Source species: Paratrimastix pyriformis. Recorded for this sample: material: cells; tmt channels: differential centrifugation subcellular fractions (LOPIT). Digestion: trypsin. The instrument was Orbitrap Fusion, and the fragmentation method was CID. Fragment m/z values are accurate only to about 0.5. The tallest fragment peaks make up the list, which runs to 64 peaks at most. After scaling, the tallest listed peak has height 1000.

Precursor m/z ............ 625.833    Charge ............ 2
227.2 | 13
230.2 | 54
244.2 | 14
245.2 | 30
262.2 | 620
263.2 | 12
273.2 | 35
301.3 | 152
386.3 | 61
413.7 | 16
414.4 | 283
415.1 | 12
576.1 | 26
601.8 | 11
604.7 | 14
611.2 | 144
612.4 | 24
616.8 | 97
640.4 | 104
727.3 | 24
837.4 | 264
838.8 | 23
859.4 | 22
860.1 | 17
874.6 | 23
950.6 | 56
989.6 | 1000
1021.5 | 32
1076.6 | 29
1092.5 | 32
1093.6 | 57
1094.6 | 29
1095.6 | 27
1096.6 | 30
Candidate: (+229.16)-AIPESFDSR (0.99)
PTMs: a TMT 6/10/11-plex tag on the N-terminus
Formula: C52[13C]4H88N13[15N]O18
Calculated monoisotopic mass: 1249.6506 Da
Explained intensity: 87%
Backbone bonds with an ion: 7 of 8
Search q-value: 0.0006
Source protein: Cathepsin B (PAPYR_4851, A0ABQ8UJB0)
Species: Paratrimastix pyriformis
Stretches of unproven order: P3-E4
Peak assignments: b7 (989.6), y2 (262.2), b2 (414.4), y7 (837.4), b1 (301.3), y5 (611.2), b4 (640.4), parent-H2O++ (616.8), a2 (386.3), y8 (950.6), a1 (273.2), y2-NH3 (245.2), b8 (1076.6), y5 M+1 (612.4), b5 (727.3), b6 (874.6), y2-H2O (244.2)